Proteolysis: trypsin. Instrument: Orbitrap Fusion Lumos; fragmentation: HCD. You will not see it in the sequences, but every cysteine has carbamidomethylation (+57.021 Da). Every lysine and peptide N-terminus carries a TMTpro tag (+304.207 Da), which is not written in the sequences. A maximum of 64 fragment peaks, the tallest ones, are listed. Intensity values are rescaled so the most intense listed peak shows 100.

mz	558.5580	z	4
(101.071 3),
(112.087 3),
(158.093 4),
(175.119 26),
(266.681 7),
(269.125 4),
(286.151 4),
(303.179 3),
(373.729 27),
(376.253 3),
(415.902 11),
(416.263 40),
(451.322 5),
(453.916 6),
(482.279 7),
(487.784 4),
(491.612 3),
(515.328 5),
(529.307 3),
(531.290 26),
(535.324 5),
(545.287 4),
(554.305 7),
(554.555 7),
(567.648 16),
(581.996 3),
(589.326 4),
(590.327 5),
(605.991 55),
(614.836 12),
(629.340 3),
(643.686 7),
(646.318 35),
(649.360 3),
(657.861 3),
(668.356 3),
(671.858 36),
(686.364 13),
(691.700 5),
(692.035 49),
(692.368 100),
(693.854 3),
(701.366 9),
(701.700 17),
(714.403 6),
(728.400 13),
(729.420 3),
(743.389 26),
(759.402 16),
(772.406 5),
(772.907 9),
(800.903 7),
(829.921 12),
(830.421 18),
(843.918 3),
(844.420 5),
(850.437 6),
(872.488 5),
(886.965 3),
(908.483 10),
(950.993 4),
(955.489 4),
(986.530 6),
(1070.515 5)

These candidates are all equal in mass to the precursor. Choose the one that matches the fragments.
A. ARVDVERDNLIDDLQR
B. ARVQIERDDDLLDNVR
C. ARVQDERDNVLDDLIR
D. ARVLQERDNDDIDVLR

A (ARVDVERDNLIDDLQR). Count of matched b and y ions: 24 for A, 7 for B, 7 for C and 6 for D.

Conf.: 99%
Labelled peaks:
immonium Q: 101.071
immonium R-NH3: 112.087
y1-NH3+: 158.093
y1+: 175.119
b2++: 266.681
y2-NH3+: 286.151
y2+: 303.179
b4++: 373.729
b1+: 376.253
b8+++: 415.902
y3+: 416.263
b9+++: 453.916
b6++: 487.784
b10+++: 491.612
b2-NH3+: 515.328
b11+++: 529.307
y4+: 531.290
precursor-NH3++++: 554.305
precursor-NH3++++ isotope: 554.555
b12+++: 567.648
b13+++: 605.991
b8-NH3++: 614.836
b14+++: 643.686
y5+: 646.318
b9-NH3++: 671.858
y11++: 693.854
b10-NH3++: 728.400
b4-NH3+: 729.420
y12++: 743.389
y6+: 759.402
y13++: 800.903
y14++: 850.437
y7+: 872.488
b13++: 908.483
y8+: 986.530